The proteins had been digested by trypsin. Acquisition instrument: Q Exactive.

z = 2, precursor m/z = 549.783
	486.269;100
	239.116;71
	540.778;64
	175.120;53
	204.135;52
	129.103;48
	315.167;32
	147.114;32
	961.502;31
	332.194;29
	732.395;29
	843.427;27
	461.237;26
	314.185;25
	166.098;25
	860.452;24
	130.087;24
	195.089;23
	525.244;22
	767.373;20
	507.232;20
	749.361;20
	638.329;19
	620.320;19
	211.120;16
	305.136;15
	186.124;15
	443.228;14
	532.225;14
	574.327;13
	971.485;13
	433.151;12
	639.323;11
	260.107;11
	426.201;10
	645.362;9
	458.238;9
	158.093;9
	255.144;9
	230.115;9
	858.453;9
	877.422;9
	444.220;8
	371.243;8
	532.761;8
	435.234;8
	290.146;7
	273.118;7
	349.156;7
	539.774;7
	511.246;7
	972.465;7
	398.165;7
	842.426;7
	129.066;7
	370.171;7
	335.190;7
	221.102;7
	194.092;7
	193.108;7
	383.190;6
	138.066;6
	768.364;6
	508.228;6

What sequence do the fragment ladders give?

Precursor: m/z 549.783; charge: 2+; neutral mass: 1097.551 Da.

For the y series, read from the C-terminus and start from water plus a proton (19.018):
y1 147.114: +128.096 = K
y2 204.135: +57.021 = G
y3 332.194: +128.059 = Q
y4 461.237: +129.043 = E
y5 574.327: +113.090 = L/I
y6 645.362: +71.035 = A
y7 732.395: +87.033 = S
y8 860.452: +128.057 = Q
y9 961.502: +101.050 = T
Between the last y ion and the whole peptide (MH+): 137.06 = H

For the b series, read from the N-terminus and start from a proton (1.007):
b2 239.116: +238.109 = a gap that could be H + T
b ion 525.244: +286.128 = an unread stretch
b ion 638.329: +113.085 = L/I
b ion 767.373: +129.044 = E
Mass difference, last b ion to MH+ minus H2O: 313.18 = an unread stretch

So the match is HTQSAIEQGK, and its mass works out to 1097.547 Da. These steps cannot tell L from I.

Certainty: 99%
Peak labels:
| m/z | ion |
|---|---|
| 129.103 | y1-H2O |
| 130.087 | y1-NH3 |
| 147.114 | y1 |
| 186.124 | y2-H2O |
| 204.135 | y2 |
| 211.120 | a2 |
| 221.102 | b2-H2O |
| 230.115 | int(TQ) |
| 239.116 | b2 |
| 314.185 | y3-H2O |
| 315.167 | y3-NH3 |
| 332.194 | y3 |
| 443.228 | y4-H2O |
| 461.237 | y4 |
| 507.232 | b5-H2O |
| 525.244 | b5 |
| 540.778 | precursor-H2O++ |
| 574.327 | y5 |
| 620.320 | b6-H2O |
| 638.329 | b6 |
| 645.362 | y6 |
| 732.395 | y7 |
| 749.361 | b7-H2O |
| 767.373 | b7 |
| 843.427 | y8-NH3 |
| 860.452 | y8 |
| 877.422 | b8-H2O |
| 961.502 | y9 |